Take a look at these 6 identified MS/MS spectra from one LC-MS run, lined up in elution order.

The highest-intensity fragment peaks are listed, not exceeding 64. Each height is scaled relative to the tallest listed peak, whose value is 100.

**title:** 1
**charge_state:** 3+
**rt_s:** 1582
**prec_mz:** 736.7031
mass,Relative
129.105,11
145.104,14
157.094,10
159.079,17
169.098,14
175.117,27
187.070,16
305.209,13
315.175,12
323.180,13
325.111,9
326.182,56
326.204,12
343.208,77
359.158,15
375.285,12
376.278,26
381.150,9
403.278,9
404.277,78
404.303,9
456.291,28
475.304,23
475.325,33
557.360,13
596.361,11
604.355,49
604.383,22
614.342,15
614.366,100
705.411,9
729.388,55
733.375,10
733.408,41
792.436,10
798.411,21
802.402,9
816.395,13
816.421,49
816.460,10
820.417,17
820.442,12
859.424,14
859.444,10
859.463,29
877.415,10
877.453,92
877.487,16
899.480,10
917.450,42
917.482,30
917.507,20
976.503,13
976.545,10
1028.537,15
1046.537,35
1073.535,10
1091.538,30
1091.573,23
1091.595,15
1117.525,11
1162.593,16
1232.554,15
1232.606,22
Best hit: [iTRAQ8plex]-VAEESGVDAETSDGTLPAR (0.99)
Share of listed intensity explained: 60% | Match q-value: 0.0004 | Neutral mass: 2207.087 Da
Ion assignments:
mz,ion
614.366,y6
877.453,b6
404.277,b1
343.208,y3
326.182,y3-NH3
729.388,y7
604.355,b3
816.421,y8
733.408,b4
475.325,b2
1091.538,b8
917.482,y9
456.291,y4
175.117,y1
798.411,y8-H2O
1162.593,b9
187.070,internal-DA
359.158,internal-SGVD
1232.554,y12
169.098,internal-PA
820.442,b5
596.361,y6-H2O
859.444,b6-H2O
1073.535,b8-H2O
792.436,a5
705.411,a4

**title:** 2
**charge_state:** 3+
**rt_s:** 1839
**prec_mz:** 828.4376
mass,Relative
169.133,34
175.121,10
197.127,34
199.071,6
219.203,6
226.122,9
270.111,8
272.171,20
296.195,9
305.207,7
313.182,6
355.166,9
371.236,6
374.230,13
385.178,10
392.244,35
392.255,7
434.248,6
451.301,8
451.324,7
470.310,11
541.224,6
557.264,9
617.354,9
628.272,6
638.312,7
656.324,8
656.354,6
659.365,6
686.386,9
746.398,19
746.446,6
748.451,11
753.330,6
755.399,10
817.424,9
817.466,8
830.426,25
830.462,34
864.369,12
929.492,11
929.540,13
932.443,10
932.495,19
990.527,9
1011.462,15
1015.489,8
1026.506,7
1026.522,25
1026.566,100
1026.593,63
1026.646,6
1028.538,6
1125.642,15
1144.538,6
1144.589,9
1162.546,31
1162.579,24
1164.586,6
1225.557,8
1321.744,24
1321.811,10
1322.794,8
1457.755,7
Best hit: [iTRAQ8plex]-SPQEADTEPVVPVGSSEVVPR (0.99)
Share of listed intensity explained: 49% | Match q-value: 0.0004 | Neutral mass: 2482.291 Da
Ion assignments:
mz,ion
1026.566,y10
392.244,b1
197.127,internal-PV
169.133,internal-PV-CO
1162.546,b8
830.426,y8
1321.744,y13
272.171,y2
746.398,b4
1125.642,y11
929.492,y9
470.310,y4
175.121,y1
755.399,y7-H2O
817.424,b5
686.386,y6
296.195,internal-PVV
617.354,b3
1015.489,b7-H2O
1457.755,b11
541.224,internal-PQEAD
1144.538,b8-H2O
371.236,y3

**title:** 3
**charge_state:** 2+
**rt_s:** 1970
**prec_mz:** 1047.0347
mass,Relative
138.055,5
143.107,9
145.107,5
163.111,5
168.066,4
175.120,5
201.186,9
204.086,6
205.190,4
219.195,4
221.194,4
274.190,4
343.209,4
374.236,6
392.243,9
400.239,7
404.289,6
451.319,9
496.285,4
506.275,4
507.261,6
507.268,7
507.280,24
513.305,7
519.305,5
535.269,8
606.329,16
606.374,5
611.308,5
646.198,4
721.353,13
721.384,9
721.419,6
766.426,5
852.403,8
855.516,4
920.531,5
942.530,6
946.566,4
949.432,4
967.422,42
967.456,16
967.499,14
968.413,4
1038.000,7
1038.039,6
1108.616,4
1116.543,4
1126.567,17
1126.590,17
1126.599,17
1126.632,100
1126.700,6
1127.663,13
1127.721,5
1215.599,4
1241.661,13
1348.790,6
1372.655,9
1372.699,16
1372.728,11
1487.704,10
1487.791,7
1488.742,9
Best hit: [iTRAQ8plex]-SDVDMDPSSATAVLGPAR (0.99)
Share of listed intensity explained: 45% | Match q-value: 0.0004 | Neutral mass: 2092.055 Da
Ion assignments:
mz,ion
1126.632,y12
967.422,b6
606.329,b3
1372.699,y14
721.353,b4
1241.661,y13
1487.704,y15
392.243,b1
852.403,b5
507.268,b2
513.305,y5
942.530,y10
1038.039,parent-H2O++
175.120,y1
506.275,y11-H2O++
949.432,b6-H2O
1108.616,y12-H2O
496.285,y5-NH3
855.516,y9
343.209,y3

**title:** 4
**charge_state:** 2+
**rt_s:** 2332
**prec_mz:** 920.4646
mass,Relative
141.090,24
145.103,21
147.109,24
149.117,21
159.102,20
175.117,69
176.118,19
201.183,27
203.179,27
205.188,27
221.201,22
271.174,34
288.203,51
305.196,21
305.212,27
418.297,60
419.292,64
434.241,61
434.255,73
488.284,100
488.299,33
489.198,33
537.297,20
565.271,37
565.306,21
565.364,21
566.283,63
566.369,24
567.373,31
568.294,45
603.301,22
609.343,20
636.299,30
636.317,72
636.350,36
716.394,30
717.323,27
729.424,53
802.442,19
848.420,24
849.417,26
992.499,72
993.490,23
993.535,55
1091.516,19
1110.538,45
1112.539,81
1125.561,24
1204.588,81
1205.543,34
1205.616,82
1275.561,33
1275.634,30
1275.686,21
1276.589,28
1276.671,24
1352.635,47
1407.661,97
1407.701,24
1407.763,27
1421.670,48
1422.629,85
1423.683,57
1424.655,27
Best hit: [iTRAQ8plex]-EMAPDFELDAELR (0.99)
Share of listed intensity explained: 33% | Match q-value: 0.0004 | Neutral mass: 1838.915 Da
Ion assignments:
mz,ion
488.284,y4
1204.588,y10
434.255,b1
992.499,y8
175.117,y1
1423.683,b10
288.203,y2
1352.635,b9
271.174,y2-NH3
489.198,internal-PDFE
716.394,y6
1275.634,y11
305.212,tag ion
849.417,b5 13C
848.420,b5
603.301,y5
565.306,b2
537.297,a2
176.118,y1 13C

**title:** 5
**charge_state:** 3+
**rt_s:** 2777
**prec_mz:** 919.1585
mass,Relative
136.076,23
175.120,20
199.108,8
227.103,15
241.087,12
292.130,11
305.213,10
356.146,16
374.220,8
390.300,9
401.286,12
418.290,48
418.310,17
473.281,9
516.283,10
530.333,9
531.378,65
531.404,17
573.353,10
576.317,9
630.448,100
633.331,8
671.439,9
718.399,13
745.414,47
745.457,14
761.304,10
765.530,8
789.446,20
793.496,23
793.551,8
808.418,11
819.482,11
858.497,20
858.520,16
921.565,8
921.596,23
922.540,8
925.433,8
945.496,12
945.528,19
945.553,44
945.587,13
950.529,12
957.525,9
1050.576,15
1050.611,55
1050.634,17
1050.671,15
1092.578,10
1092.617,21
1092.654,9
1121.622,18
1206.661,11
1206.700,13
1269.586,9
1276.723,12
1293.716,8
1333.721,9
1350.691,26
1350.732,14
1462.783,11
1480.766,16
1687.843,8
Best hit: [iTRAQ8plex]-LIVYQEPEEGSNFSLSQEILR (0.99)
Share of listed intensity explained: 53% | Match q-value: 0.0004 | Neutral mass: 2754.454 Da
Ion assignments:
mz,ion
630.448,b3
531.378,b2
1050.611,b6
418.290,b1
745.414,y6
1350.691,y12
136.076,immonium Y
1092.617,y9
175.120,y1
858.497,y7
945.528,y8
356.146,internal-EPE
227.103,internal-EP
1276.723,b8
401.286,y3
1206.661,y10
292.130,internal-YQ
1462.783,b10
305.213,tag ion
473.281,y8++
530.333,y4
390.300,a1
1687.843,y15-H2O
921.565,b5
199.108,internal-EP-CO

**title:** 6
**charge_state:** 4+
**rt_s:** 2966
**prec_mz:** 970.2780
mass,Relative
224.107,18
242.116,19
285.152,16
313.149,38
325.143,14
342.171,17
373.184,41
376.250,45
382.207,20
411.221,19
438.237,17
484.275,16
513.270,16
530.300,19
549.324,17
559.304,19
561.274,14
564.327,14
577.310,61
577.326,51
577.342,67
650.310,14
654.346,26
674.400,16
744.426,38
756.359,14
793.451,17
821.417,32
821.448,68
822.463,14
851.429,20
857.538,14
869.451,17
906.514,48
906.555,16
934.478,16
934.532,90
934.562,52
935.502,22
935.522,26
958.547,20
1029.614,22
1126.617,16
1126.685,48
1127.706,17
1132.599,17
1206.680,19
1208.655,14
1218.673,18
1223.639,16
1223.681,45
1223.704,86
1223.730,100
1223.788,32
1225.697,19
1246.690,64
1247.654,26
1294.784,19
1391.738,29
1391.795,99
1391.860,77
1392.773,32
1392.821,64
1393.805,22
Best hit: [iTRAQ8plex]-ASNPFLPSGAPTTGPSITNPFQPAPPATLTLNQLR (0.90)
Share of listed intensity explained: 40% | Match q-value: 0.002 | Neutral mass: 3877.083 Da
Ion assignments:
mz,ion
1391.795,y13
934.532,b6
1223.704,y11
821.448,b5
1246.690,b10
577.326,b3
376.250,b1
373.184,internal-PFQ
744.426,y6
313.149,internal-TNP
1029.614,y9
559.304,b3-H2O
242.116,internal-PSG
530.300,y4
1206.680,y11-NH3
1218.673,a10
549.324,a3
793.451,a5
513.270,y4-NH3
484.275,internal-PATLT
1208.655,y23-H2O++

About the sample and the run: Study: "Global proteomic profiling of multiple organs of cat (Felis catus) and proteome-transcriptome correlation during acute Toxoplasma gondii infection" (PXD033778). Sampled organism(s): Felis catus. Sample conditions: time: 7 days post-infection. Cleavage enzyme: trypsin. What were the spectra measured on? TripleTOF 5600.